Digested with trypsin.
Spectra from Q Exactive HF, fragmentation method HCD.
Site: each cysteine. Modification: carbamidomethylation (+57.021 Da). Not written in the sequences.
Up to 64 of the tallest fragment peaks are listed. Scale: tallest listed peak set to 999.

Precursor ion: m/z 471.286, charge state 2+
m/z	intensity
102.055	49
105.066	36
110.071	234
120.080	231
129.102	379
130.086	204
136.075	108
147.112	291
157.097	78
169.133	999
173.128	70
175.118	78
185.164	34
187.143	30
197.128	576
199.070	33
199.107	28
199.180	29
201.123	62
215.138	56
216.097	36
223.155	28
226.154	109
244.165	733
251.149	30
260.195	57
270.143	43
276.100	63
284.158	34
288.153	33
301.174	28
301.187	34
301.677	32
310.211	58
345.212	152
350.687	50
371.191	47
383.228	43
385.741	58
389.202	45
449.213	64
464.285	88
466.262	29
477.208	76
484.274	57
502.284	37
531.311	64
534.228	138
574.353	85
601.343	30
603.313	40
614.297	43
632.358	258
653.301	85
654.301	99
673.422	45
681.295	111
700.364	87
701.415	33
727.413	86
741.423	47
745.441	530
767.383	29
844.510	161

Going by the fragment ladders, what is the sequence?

The 2+ precursor ion, m/z 471.286, has neutral mass 940.557 Da.

Beginning at water plus a proton (19.018), read the y ions from the C-terminus:
y1 147.112: +128.094 = K
y2 244.165: +97.053 = P
y3 345.212: +101.047 = T
y ion 531.311: +186.099 = possibly W, or S + V (order not shown)
y ion 632.358: +101.047 = T
y ion 745.441: +113.083 = L/I
y ion 844.510: +99.069 = V
Final y -> MH+: 97.05 = P

b series from the N-terminal end, starting value H+ (1.007):
b2 197.128: +196.121 = possibly P + V (order not shown)
b3 310.211: +113.083 = L/I

What the steps support is PVLT<186.099>TPK; they leave the rest open. Read L as L or I.

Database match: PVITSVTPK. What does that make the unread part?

SV accounts for the 186.099 gap (calc. 186.100).
Peptide mass: 940.559 Da (calculated).

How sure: 0.99
Peak identities:
a2: 169.133
y2: 244.165
b2: 197.128
y7: 745.441
y1-H2O: 129.102
y1: 147.112
y6: 632.358
y1-NH3: 130.086
y8: 844.510
y3: 345.212
y2-H2O: 226.154
internal VT-CO: 173.128
y5: 531.311
internal VT: 201.123
b3: 310.211
internal IT: 215.138
internal TSVT: 389.202
internal TSV-H2O: 270.143
internal TSV: 288.153
internal IT-CO: 187.143
internal TP: 199.107